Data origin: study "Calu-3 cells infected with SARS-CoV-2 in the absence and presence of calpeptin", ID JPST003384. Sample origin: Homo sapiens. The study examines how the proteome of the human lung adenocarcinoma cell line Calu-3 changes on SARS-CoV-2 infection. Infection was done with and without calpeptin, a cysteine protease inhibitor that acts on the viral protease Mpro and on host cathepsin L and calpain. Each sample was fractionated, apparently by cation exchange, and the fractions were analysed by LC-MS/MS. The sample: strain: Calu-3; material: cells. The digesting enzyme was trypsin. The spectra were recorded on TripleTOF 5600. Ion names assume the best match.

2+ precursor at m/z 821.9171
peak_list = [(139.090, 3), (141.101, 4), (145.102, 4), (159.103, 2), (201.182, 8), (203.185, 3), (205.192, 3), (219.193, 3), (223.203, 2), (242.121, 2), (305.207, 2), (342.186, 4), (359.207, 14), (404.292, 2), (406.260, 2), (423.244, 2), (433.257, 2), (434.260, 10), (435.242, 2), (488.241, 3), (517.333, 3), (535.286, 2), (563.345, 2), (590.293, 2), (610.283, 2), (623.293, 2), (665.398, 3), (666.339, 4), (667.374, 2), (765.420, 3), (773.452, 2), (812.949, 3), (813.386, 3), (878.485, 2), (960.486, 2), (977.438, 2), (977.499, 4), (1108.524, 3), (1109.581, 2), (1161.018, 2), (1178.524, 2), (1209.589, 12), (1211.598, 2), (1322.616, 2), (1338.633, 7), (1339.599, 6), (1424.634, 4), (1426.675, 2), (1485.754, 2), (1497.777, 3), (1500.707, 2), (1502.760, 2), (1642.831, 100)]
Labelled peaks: y3 +PSR at 359.207; y9 at 977.499; y11 +TM at 1209.589; b1 +(+304.21)-E at 434.260; b4 +TMV at 765.420; a1 at 406.260; p at 1642.831
Interpretation: (+304.21)-ETMVTSTTEPSR
Certainty: 99%
Calculated mass: 1641.8187 Da; Error: +0.6 ppm; Explained intensity: 55%; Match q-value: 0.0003; Protein's organism: Homo sapiens; Order taken from the database: T2-M3, T5-E9, P10-R12